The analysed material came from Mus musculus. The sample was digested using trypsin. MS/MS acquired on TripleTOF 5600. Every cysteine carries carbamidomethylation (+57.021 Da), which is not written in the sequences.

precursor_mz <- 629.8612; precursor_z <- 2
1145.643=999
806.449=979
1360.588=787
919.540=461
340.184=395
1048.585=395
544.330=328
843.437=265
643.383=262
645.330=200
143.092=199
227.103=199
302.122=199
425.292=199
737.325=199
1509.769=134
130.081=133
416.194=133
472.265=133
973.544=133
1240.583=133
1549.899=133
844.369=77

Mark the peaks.
227.103: internal PE
340.184: b3
544.330: y4
643.383: y5
806.449: y6
919.540: y7
1048.585: y8
1145.643: y9

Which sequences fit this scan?
LPEIYVQLQR
Estimated confidence: 99%
Not ruled out: none close

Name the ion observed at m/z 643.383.
It is y5 at m/z 643.383: the last 5 residues (VQLQR), charge 1+.

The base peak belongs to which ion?
m/z 1145.643 is labelled y9, which refers to the last 9 residues (PEIYVQLQR), charge 1+.

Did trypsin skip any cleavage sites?
No, none.